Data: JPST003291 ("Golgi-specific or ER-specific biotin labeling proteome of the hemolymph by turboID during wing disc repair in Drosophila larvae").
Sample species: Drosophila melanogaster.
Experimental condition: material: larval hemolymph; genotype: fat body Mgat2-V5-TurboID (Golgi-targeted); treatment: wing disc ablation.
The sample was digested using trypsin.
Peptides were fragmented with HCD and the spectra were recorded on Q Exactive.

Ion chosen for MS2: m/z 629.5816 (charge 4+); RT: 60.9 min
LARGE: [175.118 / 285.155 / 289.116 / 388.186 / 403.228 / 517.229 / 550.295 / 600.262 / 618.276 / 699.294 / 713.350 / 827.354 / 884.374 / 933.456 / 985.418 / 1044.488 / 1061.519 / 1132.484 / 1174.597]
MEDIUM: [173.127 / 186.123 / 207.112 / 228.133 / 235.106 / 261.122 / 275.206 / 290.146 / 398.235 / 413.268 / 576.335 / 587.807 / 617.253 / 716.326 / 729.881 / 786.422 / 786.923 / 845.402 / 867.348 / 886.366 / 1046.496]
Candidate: [Delta:H(2)C(2)]-FDVETINVLGNIIQGNADSVDKK (90%)
Monoisotopic mass: 2514.2966 Da; Bond coverage: 12 of 22; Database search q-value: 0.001; Organism: Drosophila melanogaster; Observed mass: 2514.297 Da; Residues the ladder does not order: F1-D2, I6-N7, G10-I12, G15-D18, S19-D21
Assigned peaks: 275.206 [y2 +KK] | 576.335 [y5 +SVD] | 933.456 [y9] | 1061.519 [y10 +Q] | 1174.597 [y11 +I] | 587.807 [y11 2+] | 729.881 [y14 2+ +GNI] | 786.422 [y15 2+ +L] | 289.116 [b2 +[Delta:H(2)C(2)]-FD] | 388.186 [b3 +V] | 517.229 [b4 +E] | 618.276 [b5 +T] | 845.402 [b7 +IN] | 1044.488 [y10-NH3] | 600.262 [b5-H2O] | 713.350 [b6-H2O] | 261.122 [a2] | 228.133 [int. IN] | 285.155 [int. LGN] | 786.923 [y15 2+ isotope]